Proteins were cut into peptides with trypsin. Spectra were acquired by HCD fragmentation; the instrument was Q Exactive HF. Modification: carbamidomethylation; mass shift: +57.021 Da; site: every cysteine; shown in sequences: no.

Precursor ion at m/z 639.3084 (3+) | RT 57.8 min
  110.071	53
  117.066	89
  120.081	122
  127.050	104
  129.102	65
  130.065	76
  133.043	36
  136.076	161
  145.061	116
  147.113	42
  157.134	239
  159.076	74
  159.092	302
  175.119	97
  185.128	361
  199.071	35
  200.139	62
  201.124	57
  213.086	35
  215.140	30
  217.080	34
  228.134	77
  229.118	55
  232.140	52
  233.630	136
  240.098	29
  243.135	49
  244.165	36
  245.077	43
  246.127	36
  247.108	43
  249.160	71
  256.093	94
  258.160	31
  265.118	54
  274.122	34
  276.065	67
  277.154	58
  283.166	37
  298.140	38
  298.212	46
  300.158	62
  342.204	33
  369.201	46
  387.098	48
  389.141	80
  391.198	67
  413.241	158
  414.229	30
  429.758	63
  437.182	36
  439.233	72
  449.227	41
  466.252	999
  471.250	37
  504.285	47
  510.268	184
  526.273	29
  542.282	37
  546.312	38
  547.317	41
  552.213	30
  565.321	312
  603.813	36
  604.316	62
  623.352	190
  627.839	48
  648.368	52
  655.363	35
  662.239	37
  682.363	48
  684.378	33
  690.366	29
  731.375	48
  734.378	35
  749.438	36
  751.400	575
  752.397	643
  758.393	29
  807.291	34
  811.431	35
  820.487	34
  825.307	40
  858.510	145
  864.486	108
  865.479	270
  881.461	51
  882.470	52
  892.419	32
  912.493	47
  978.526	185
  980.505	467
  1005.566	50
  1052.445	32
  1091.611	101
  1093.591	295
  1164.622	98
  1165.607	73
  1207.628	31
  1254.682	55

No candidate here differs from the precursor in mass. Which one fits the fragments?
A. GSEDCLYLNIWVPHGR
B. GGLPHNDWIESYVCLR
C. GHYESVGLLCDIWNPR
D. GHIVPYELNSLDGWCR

A fits best. b and y ion matches: 19 for A, 2 for B, 1 for C and 2 for D.

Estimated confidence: 0.99
What each peak is:
- imm H, 110.07
- a2, 117.07
- b2-H2O, 127.05
- imm C(cam), 133.04
- imm Y, 136.08
- b2, 145.06
- imm W, 159.09
- y1, 175.12
- y2, 232.14
- y4^2, 233.63
- b3-H2O, 256.09
- y5^2, 283.17
- y3, 369.20
- int YLN, 391.20
- int CLY, 437.18
- y4-NH3, 449.23
- y4, 466.25
- int LYLN, 504.29
- y9^2, 546.31
- int DCLY, 552.21
- y5, 565.32
- y10^2, 627.84
- b6, 662.24
- y11^2, 684.38
- y6-NH3, 734.38
- y6, 751.40
- b7-H2O, 807.29
- b7, 825.31
- y7, 864.49
- y8, 978.53
- b9, 1052.45
- y9, 1091.61
- y10, 1254.68
Apparently also in the isolation window: LALDLEIATYR [z=2] - b2 185.13, b3 298.21, b4 413.24, y3 439.23, y4 510.27, y5 623.35, b6 655.36, y6 752.40, y7 865.48, y8 980.51, y9 1093.59, y10 1164.62